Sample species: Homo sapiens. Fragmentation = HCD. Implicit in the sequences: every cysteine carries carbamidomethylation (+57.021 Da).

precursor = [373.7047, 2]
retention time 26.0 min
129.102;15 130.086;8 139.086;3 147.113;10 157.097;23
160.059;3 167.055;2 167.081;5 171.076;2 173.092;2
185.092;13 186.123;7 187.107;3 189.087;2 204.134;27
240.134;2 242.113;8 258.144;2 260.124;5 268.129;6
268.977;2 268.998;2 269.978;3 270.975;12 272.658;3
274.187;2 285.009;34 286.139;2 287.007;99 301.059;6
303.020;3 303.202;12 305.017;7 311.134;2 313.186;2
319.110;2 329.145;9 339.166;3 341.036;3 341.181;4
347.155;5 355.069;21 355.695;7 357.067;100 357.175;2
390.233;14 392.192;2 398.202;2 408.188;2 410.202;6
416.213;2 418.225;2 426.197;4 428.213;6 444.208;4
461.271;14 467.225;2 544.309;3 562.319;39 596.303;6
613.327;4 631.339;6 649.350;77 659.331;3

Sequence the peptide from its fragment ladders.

Neutral mass 745.395 Da (precursor m/z 373.7047, 2+).

y fragments, read from the C-terminus, starting with one water and one proton (19.018):
y1 147.113: +128.095 = K
y2 204.134: +57.021 = G
y3 303.202: +99.068 = V
y4 390.233: +87.031 = S
y5 461.271: +71.038 = A
y6 562.319: +101.048 = T
y7 649.350: +87.031 = S
Whole peptide (MH+) minus the last y ion: 97.05 = P

b ladder from the N-terminus, baseline proton = 1.007:
b2 185.092: +184.085 = a gap that fits P + S (order open)
b3 286.139: +101.047 = T
b4 357.175: +71.036 = A
b5 444.208: +87.033 = S
From the final b ion to the whole peptide (MH+ minus water): 284.18 = a gap that fits K + R (order open)

For the matched peptide, PSTASVGK, the calculated mass is 745.397 Da.

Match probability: 99%
Peak assignments:
129.102 y1-H2O
130.086 y1-NH3
147.113 y1
157.097 a2
167.081 b2-H2O
171.076 int. ST-H2O
173.092 int. TA
185.092 b2
186.123 y2-H2O
187.107 y2-NH3
189.087 int. ST
204.134 y2
242.113 int. STA-H2O
258.144 a3
260.124 int. STA
268.129 b3-H2O
272.658 y6-H2O²⁺
286.139 b3
303.202 y3
339.166 b4-H2O
347.155 int. STAS
357.175 b4
390.233 y4
416.213 a5
426.197 b5-H2O
444.208 b5
461.271 y5
544.309 y6-H2O
562.319 y6
631.339 y7-H2O
649.350 y7